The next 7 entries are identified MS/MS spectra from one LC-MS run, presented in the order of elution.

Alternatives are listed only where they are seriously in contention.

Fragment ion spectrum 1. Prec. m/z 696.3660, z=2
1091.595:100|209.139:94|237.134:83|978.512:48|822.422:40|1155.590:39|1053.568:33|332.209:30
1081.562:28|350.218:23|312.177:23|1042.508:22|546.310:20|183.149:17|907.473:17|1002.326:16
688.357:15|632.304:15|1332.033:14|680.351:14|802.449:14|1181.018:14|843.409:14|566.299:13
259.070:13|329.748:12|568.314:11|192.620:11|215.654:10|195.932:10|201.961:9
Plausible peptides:
1. HVIAQVNPNM[Oxidation]PR: 90%
Fragment assignments:
1091.595:100 [y10-CH4SO]|209.139:94 [a2]|237.134:83 [b2]|978.512:48 [y9-CH4SO]|822.422:40 [none]|1155.590:39 [y10]|1053.568:33 [none]|332.209:30 [b3-H2O]
1081.562:28 [none]|350.218:23 [b3]|312.177:23 [none]|1042.508:22 [y9]|546.310:20 [none]|183.149:17 [none]|907.473:17 [y8-CH4SO]|1002.326:16 [none]
688.357:15 [none]|632.304:15 [none]|1332.033:14 [none]|680.351:14 [y6-CH4SO]|802.449:14 [none]|1181.018:14 [none]|843.409:14 [y7]|566.299:13 [none]
259.070:13 [none]|329.748:12 [none]|568.314:11 [none]|192.620:11 [none]|215.654:10 [none]|195.932:10 [none]|201.961:9 [none]

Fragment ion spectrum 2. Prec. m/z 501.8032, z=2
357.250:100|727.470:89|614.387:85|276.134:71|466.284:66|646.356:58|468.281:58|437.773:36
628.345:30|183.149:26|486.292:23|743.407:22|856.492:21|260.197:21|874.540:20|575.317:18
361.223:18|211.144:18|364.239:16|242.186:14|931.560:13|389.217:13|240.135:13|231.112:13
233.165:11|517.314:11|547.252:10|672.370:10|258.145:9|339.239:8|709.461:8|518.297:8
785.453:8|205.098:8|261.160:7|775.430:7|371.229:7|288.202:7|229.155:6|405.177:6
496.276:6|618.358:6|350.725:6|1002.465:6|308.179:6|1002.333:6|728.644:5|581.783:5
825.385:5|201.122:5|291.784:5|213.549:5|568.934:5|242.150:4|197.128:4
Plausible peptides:
1. AGFLKEPIK: 99%
Fragment assignments:
357.250:100 [y3]|727.470:89 [y6]|614.387:85 [y5]|276.134:71 [b3]|466.284:66 [y8²⁺]|646.356:58 [b6]|468.281:58 [y4-H2O]|437.773:36 [y7²⁺]
628.345:30 [b6-H2O]|183.149:26 [int PI-CO]|486.292:23 [y4]|743.407:22 [b7]|856.492:21 [b8]|260.197:21 [y2]|874.540:20 [y7]|575.317:18 [none]
361.223:18 [a4]|211.144:18 [int PI]|364.239:16 [y6²⁺]|242.186:14 [y2-H2O]|931.560:13 [y8]|389.217:13 [b4]|240.135:13 [int KE-H2O]|231.112:13 [none]
233.165:11 [int FL-CO]|517.314:11 [b5]|547.252:10 [none]|672.370:10 [none]|258.145:9 [int KE]|339.239:8 [y3-H2O]|709.461:8 [y6-H2O]|518.297:8 [int FLKE]
785.453:8 [none]|205.098:8 [int GF]|261.160:7 [int FL]|775.430:7 [none]|371.229:7 [int LKE]|288.202:7 [none]|229.155:6 [none]|405.177:6 [none]
496.276:6 [none]|618.358:6 [a6]|350.725:6 [none]|1002.465:6 [none]|308.179:6 [none]|1002.333:6 [none]|728.644:5 [none]|581.783:5 [none]
825.385:5 [none]|201.122:5 [none]|291.784:5 [none]|213.549:5 [none]|568.934:5 [none]|242.150:4 [none]|197.128:4 [none]

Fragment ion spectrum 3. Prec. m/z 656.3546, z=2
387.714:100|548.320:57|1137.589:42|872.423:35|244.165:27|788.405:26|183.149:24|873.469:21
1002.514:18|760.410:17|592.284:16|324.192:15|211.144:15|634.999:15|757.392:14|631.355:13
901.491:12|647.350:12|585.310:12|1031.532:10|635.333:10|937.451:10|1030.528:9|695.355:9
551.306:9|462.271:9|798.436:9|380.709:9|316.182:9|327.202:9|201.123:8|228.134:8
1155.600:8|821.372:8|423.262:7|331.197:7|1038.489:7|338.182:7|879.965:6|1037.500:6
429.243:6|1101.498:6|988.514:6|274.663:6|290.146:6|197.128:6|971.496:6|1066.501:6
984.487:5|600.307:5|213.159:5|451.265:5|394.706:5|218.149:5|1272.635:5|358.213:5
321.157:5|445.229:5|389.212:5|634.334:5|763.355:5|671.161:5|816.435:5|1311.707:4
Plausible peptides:
1. [Gln->pyro-Glu]-QVLVDTAGRVDR: 99%
Fragment assignments:
387.714:100 [y7²⁺]|548.320:57 [none]|1137.589:42 [b11]|872.423:35 [y8-NH3]|244.165:27 [none]|788.405:26 [none]|183.149:24 [none]|873.469:21 [none]
1002.514:18 [none]|760.410:17 [none]|592.284:16 [none]|324.192:15 [b3]|211.144:15 [none]|634.999:15 [none]|757.392:14 [y7-NH3]|631.355:13 [none]
901.491:12 [none]|647.350:12 [p-H2O²⁺]|585.310:12 [y5-NH3]|1031.532:10 [none]|635.333:10 [none]|937.451:10 [none]|1030.528:9 [none]|695.355:9 [none]
551.306:9 [y10²⁺]|462.271:9 [none]|798.436:9 [none]|380.709:9 [none]|316.182:9 [none]|327.202:9 [none]|201.123:8 [none]|228.134:8 [none]
1155.600:8 [none]|821.372:8 [none]|423.262:7 [b4]|331.197:7 [none]|1038.489:7 [none]|338.182:7 [none]|879.965:6 [none]|1037.500:6 [none]
429.243:6 [none]|1101.498:6 [none]|988.514:6 [y9]|274.663:6 [none]|290.146:6 [y2]|197.128:6 [none]|971.496:6 [y9-NH3]|1066.501:6 [none]
984.487:5 [none]|600.307:5 [none]|213.159:5 [none]|451.265:5 [none]|394.706:5 [none]|218.149:5 [none]|1272.635:5 [none]|358.213:5 [none]
321.157:5 [none]|445.229:5 [y8²⁺]|389.212:5 [y3]|634.334:5 [none]|763.355:5 [none]|671.161:5 [none]|816.435:5 [none]|1311.707:4 [p]
Further peaks fit a co-eluting peptide: SGYQRPVIEGGQM[Oxidation]PIYR/3 at m/z 656.33, with y2 (338.182); y3 (451.265); y4 (548.320); b5 (592.284); y5 (695.355); b7 (788.405); b8 (901.491); y8 (937.451); b9 (1030.528); y9 (1066.501); b12 (1272.635)

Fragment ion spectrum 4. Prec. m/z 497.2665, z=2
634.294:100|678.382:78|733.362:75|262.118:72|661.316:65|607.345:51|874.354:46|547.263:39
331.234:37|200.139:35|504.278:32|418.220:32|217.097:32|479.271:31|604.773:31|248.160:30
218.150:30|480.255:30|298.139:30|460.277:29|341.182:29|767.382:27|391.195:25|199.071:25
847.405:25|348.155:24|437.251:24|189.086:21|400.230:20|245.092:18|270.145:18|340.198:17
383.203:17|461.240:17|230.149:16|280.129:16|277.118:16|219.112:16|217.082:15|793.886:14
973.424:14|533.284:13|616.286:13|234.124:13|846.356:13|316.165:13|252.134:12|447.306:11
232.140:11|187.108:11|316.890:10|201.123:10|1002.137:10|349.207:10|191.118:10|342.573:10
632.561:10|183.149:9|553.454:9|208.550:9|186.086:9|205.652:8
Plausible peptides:
1. ESVAFELAK: 99%
Fragment assignments:
634.294:100 [none]|678.382:78 [y6]|733.362:75 [none]|262.118:72 [none]|661.316:65 [none]|607.345:51 [y5]|874.354:46 [none]|547.263:39 [none]
331.234:37 [y3]|200.139:35 [y2-H2O]|504.278:32 [none]|418.220:32 [none]|217.097:32 [none]|479.271:31 [none]|604.773:31 [none]|248.160:30 [none]
218.150:30 [y2]|480.255:30 [none]|298.139:30 [b3-H2O]|460.277:29 [y4]|341.182:29 [none]|767.382:27 [none]|391.195:25 [none]|199.071:25 [b2-H2O]
847.405:25 [none]|348.155:24 [int AFE]|437.251:24 [none]|189.086:21 [a2]|400.230:20 [none]|245.092:18 [none]|270.145:18 [none]|340.198:17 [none]
383.203:17 [none]|461.240:17 [int AFEL]|230.149:16 [none]|280.129:16 [none]|277.118:16 [none]|219.112:16 [none]|217.082:15 [b2]|793.886:14 [none]
973.424:14 [none]|533.284:13 [none]|616.286:13 [none]|234.124:13 [none]|846.356:13 [none]|316.165:13 [none]|252.134:12 [none]|447.306:11 [none]
232.140:11 [none]|187.108:11 [none]|316.890:10 [none]|201.123:10 [y2-NH3]|1002.137:10 [none]|349.207:10 [none]|191.118:10 [none]|342.573:10 [none]
632.561:10 [none]|183.149:9 [none]|553.454:9 [none]|208.550:9 [none]|186.086:9 [none]|205.652:8 [none]

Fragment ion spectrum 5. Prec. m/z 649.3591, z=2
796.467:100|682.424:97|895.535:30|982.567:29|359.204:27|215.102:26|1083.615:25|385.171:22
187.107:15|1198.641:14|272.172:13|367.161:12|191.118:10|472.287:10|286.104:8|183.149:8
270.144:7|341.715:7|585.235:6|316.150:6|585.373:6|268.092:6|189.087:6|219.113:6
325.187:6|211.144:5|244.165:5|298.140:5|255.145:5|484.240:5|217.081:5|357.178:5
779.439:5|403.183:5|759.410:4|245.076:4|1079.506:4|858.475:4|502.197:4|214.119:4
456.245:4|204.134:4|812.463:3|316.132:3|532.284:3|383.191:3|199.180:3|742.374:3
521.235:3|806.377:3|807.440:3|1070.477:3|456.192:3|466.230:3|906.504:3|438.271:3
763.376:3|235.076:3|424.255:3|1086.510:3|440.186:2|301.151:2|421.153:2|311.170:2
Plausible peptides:
1. VDTSVNPLLSPR: 99%
Fragment assignments:
796.467:100 [y7]|682.424:97 [y6]|895.535:30 [y8]|982.567:29 [y9]|359.204:27 [y3]|215.102:26 [b2]|1083.615:25 [y10]|385.171:22 [b4-H2O]
187.107:15 [a2]|1198.641:14 [y11]|272.172:13 [y2]|367.161:12 [none]|191.118:10 [none]|472.287:10 [y4]|286.104:8 [none]|183.149:8 [int PL-CO]
270.144:7 [none]|341.715:7 [y6²⁺]|585.235:6 [none]|316.150:6 [b3]|585.373:6 [y5]|268.092:6 [none]|189.087:6 [int TS]|219.113:6 [none]
325.187:6 [int NPL]|211.144:5 [int PL]|244.165:5 [none]|298.140:5 [b3-H2O]|255.145:5 [y2-NH3]|484.240:5 [b5-H2O]|217.081:5 [int DT]|357.178:5 [none]
779.439:5 [y7-NH3]|403.183:5 [b4]|759.410:4 [none]|245.076:4 [none]|1079.506:4 [none]|858.475:4 [none]|502.197:4 [none]|214.119:4 [int VN]
456.245:4 [none]|204.134:4 [none]|812.463:3 [none]|316.132:3 [none]|532.284:3 [none]|383.191:3 [none]|199.180:3 [none]|742.374:3 [none]
521.235:3 [none]|806.377:3 [none]|807.440:3 [none]|1070.477:3 [none]|456.192:3 [none]|466.230:3 [none]|906.504:3 [none]|438.271:3 [int NPLL]
763.376:3 [none]|235.076:3 [none]|424.255:3 [int VNPL]|1086.510:3 [none]|440.186:2 [none]|301.151:2 [int SVN]|421.153:2 [none]|311.170:2 [int VNP]

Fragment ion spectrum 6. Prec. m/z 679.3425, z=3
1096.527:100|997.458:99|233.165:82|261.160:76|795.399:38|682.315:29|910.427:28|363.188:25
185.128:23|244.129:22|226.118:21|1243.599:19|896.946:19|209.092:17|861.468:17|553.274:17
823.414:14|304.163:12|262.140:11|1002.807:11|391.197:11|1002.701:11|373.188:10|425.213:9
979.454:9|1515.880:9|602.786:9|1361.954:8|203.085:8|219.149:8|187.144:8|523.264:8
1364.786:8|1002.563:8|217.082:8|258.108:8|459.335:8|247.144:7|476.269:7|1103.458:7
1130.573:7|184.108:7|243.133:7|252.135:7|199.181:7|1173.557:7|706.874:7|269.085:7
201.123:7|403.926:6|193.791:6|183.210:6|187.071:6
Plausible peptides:
1. DKFSEFGQVHSANIITDK: 90%
Fragment assignments:
1096.527:100 [none]|997.458:99 [none]|233.165:82 [none]|261.160:76 [none]|795.399:38 [none]|682.315:29 [none]|910.427:28 [none]|363.188:25 [y3]
185.128:23 [none]|244.129:22 [b2]|226.118:21 [b2-H2O]|1243.599:19 [none]|896.946:19 [y16²⁺]|209.092:17 [none]|861.468:17 [y8]|553.274:17 [none]
823.414:14 [y15²⁺]|304.163:12 [none]|262.140:11 [y2]|1002.807:11 [none]|391.197:11 [b3]|1002.701:11 [none]|373.188:10 [b3-H2O]|425.213:9 [none]
979.454:9 [none]|1515.880:9 [none]|602.786:9 [none]|1361.954:8 [none]|203.085:8 [none]|219.149:8 [none]|187.144:8 [none]|523.264:8 [none]
1364.786:8 [none]|1002.563:8 [none]|217.082:8 [none]|258.108:8 [none]|459.335:8 [none]|247.144:7 [none]|476.269:7 [y4]|1103.458:7 [none]
1130.573:7 [none]|184.108:7 [none]|243.133:7 [none]|252.135:7 [none]|199.181:7 [none]|1173.557:7 [none]|706.874:7 [none]|269.085:7 [none]
201.123:7 [none]|403.926:6 [none]|193.791:6 [none]|183.210:6 [none]|187.071:6 [none]
Further peaks fit a co-eluting peptide: IFVSDIEQSYR/2 at m/z 678.84, with b2 (261.160); y3 (425.213); y4 (553.274); y5 (682.315); y6 (795.399); y7 (910.427); y8 (997.458); y9 (1096.527); y10 (1243.599)

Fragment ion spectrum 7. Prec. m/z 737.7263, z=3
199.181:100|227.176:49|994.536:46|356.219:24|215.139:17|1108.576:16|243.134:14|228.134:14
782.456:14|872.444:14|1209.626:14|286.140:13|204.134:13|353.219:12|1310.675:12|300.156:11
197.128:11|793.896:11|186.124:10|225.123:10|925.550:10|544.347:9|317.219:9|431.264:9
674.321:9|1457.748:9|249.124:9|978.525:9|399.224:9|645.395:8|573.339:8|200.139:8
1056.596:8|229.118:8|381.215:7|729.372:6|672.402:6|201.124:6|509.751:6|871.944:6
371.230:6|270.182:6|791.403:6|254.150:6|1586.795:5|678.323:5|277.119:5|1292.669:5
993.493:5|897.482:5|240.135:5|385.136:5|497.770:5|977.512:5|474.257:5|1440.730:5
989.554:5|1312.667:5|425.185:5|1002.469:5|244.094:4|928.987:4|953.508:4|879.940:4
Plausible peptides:
1. LIELGVEFTTNPDHTLNLGK: 99%
Fragment assignments:
199.181:100 [a2]|227.176:49 [b2]|994.536:46 [y9]|356.219:24 [b3]|215.139:17 [int TL]|1108.576:16 [y10]|243.134:14 [int IE]|228.134:14 [int LN]
782.456:14 [y7]|872.444:14 [none]|1209.626:14 [y11]|286.140:13 [int GVE]|204.134:13 [y2]|353.219:12 [none]|1310.675:12 [y12]|300.156:11 [int ELG]
197.128:11 [int TL-H2O]|793.896:11 [y14²⁺]|186.124:10 [y2-H2O]|225.123:10 [int IE-H2O]|925.550:10 [none]|544.347:9 [y5]|317.219:9 [y3]|431.264:9 [y4]
674.321:9 [none]|1457.748:9 [y13]|249.124:9 [int FT]|978.525:9 [none]|399.224:9 [int ELGV]|645.395:8 [y6]|573.339:8 [none]|200.139:8 [int LN-CO]
1056.596:8 [none]|229.118:8 [int VE]|381.215:7 [none]|729.372:6 [y13²⁺]|672.402:6 [none]|201.124:6 [int VE-CO]|509.751:6 [none]|871.944:6 [y16²⁺]
371.230:6 [none]|270.182:6 [int LGV]|791.403:6 [none]|254.150:6 [none]|1586.795:5 [y14]|678.323:5 [int PDHTLN]|277.119:5 [int EF]|1292.669:5 [y12-H2O]
993.493:5 [none]|897.482:5 [y8]|240.135:5 [none]|385.136:5 [none]|497.770:5 [y9²⁺]|977.512:5 [y9-NH3]|474.257:5 [none]|1440.730:5 [y13-NH3]
989.554:5 [none]|1312.667:5 [none]|425.185:5 [none]|1002.469:5 [none]|244.094:4 [none]|928.987:4 [none]|953.508:4 [none]|879.940:4 [none]

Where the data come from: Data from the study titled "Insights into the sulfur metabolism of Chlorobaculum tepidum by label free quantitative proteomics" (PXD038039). Taxonomy: Chlorobaculum tepidum TLS. The sample: material: whole cell lysate; time: 40 hours post incubation. Peptides were generated by digestion with trypsin. Fragmentation | HCD.